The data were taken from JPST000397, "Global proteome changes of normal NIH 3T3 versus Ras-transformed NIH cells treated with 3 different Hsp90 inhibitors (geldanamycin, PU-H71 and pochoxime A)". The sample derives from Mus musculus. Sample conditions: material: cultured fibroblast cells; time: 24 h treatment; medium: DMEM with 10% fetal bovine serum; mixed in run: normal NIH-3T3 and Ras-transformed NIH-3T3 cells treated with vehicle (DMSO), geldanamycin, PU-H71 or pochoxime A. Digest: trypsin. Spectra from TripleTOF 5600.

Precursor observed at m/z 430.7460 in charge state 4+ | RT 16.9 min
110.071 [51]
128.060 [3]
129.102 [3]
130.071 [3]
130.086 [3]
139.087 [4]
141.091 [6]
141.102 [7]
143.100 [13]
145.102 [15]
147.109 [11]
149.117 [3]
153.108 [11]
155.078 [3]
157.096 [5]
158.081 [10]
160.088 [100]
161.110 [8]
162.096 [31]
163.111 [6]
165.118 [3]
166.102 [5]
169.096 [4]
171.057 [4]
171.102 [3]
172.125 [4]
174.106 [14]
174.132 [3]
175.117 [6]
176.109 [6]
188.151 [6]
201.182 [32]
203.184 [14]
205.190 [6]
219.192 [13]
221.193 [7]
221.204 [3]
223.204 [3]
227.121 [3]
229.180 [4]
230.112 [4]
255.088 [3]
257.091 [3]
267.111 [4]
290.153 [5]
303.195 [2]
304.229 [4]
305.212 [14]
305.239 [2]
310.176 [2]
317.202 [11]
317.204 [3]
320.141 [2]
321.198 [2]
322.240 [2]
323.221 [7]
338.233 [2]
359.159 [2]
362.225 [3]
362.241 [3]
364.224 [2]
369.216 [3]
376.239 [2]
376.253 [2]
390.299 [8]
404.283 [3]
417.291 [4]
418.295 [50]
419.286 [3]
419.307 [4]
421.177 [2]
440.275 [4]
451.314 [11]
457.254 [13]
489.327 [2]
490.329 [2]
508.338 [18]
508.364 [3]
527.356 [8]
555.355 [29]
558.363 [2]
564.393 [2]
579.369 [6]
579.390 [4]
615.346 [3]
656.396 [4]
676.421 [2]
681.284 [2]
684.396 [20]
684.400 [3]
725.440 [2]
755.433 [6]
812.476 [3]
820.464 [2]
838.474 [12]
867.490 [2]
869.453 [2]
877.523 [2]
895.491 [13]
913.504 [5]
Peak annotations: y1+ +K[iTRAQ8plex] (451.31); y2+ +G (508.34); y3+ +A (579.37); y4+ +P (676.42); b1+ +[iTRAQ8plex]-I (418.30); b2+ +H (555.36); b3+ +E (684.40); b4+ +A (755.43); b6+ +TG (913.50); b6++ (457.25); y2-H2O+ (490.33); b4-H2O++ (369.22); b5-H2O+ (838.47); b6-H2O+ (895.49); a1+ (390.30); a2+ (527.36); a3+ (656.40); internal-ATG (230.11); H immonium (110.07); cleaved tag (305.21)
Peptide candidates:
- [iTRAQ8plex]-IHEATGMPAGK[iTRAQ8plex]: 99%
PTMs: an iTRAQ 8-plex tag on the N-terminus and an iTRAQ 8-plex tag on K11 | Molecular formula: C61[13C]14H126N20[15N]2O21S | Calculated mass: 1718.9599 Da | Explained intensity: 33% | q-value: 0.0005 | Order not shown by the fragments: T5-G6